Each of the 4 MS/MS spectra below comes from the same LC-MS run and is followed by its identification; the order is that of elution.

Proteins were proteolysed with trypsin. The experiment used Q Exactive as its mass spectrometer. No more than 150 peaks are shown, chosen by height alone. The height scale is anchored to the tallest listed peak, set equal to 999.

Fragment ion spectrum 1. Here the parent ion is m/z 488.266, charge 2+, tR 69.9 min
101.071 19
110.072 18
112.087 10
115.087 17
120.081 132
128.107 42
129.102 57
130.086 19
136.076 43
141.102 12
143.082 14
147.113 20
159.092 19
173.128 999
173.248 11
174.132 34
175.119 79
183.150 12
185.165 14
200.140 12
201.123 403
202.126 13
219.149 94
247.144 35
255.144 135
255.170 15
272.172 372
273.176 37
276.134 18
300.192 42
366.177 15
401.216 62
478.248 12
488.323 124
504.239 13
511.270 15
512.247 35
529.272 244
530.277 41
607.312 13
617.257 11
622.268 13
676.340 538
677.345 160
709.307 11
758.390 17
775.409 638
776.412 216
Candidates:
  SIVFQEPR, probability 99%
Theoretical neutral mass: 974.5185 Da
Fragment matches: 173.128 a2; 775.409 y6; 676.340 y5; 201.123 b2; 272.172 y2; 529.272 y4; 776.412 y6+i; 677.345 y5+i; 255.144 y2-17; 120.081 immonium F; 219.149 int VF-28; 175.119 y1; 401.216 y3; 300.192 b3; 530.277 y4+i; 273.176 y2+i; 247.144 int VF; 512.247 y4-17; 174.132 a2+i; 101.071 immonium Q; 276.134 int FQ; 758.390 y6-17; 202.126 b2+i; 112.087 immonium R-17

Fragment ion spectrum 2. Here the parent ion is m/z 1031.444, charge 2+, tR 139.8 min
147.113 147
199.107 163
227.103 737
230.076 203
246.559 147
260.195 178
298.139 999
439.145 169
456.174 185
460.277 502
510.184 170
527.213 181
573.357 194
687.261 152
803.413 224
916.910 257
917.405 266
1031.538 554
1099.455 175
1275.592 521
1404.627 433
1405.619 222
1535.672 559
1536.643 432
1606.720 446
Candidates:
  DNPEAMEEDEVDDIAEIK, probability 99%
Theoretical neutral mass: 2060.8732 Da
Fragment matches: 298.139 int PEA; 227.103 int PE; 1535.672 y13; 1275.592 y11; 460.277 y4; 1606.720 y14; 1404.627 y12; 917.405 y16^2+i; 916.910 y16^2; 803.413 y7; 1405.619 y12+i; 230.076 b2; 573.357 y5; 456.174 b4; 527.213 b5; 260.195 y2; 510.184 b5-17; 439.145 b4-17; 199.107 int PE-28; 687.261 int PEAMEE; 147.113 y1

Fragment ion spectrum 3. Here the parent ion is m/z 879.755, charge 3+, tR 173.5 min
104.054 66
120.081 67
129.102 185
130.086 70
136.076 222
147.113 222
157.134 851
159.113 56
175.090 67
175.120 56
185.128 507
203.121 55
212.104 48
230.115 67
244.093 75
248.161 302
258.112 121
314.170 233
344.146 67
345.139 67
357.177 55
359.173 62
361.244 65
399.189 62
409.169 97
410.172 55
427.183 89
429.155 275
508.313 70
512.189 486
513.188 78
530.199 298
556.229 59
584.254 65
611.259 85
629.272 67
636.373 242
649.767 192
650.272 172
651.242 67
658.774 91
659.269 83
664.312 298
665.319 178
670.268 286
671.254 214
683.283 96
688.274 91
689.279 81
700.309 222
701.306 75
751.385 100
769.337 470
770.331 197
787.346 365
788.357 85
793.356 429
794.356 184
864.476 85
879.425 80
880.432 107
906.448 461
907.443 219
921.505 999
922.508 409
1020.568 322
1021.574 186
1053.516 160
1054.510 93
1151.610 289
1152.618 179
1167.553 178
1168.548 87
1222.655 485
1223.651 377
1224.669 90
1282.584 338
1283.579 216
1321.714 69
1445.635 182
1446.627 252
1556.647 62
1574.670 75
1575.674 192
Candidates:
  QESVEDVPC[+57.0215]GNTVAMVGLDQFITK, probability 99%
Theoretical neutral mass: 2636.2462 Da
Fragment matches: 921.505 y8; 1222.655 y11; 769.337 b7-18; 922.508 y8+i; 1223.651 y11+i; 787.346 b7; 1020.568 y9; 248.161 y2; 530.199 int PC[+57.0215]GNT; 1151.610 y10; 670.268 b6-18; 429.155 int PC[+57.0215]GN; 636.373 y5; 147.113 y1; 671.254 b6-17; 770.331 b7-17; 1021.574 y9+i; 129.102 y1-18; 1152.618 y10+i; 258.112 b2; 751.385 y6; 688.274 b6; 427.183 b4-17; 864.476 y7; 689.279 b6+i; 244.093 int DQ; 130.086 y1-17; 508.313 y4; 1321.714 y12; 230.115 a2; 344.146 int VED; 120.081 immonium F; 345.139 b3; 629.272 int PC[+57.0215]GNTV; 104.054 immonium M; 361.244 y3; 359.173 int AMVG; 556.229 b5-17; 357.177 int LDQ

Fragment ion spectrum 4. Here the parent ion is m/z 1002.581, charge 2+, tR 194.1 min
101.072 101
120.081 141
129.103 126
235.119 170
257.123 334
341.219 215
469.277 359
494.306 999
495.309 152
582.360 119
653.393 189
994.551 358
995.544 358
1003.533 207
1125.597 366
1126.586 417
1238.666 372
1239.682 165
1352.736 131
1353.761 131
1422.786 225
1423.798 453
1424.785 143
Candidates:
  IVQQIAILMGC[+57.0215]AVLPHLK, probability 90%
Theoretical neutral mass: 2003.1424 Da
Fragment matches: 494.306 y4; 1238.666 y11; 1125.597 y10; 469.277 b4; 994.551 y9; 257.123 int QQ; 1422.786 y13; 341.219 b3; 653.393 b6; 235.119 int PH; 495.309 y4+i; 129.103 y1-18; 582.360 b5; 101.072 immonium Q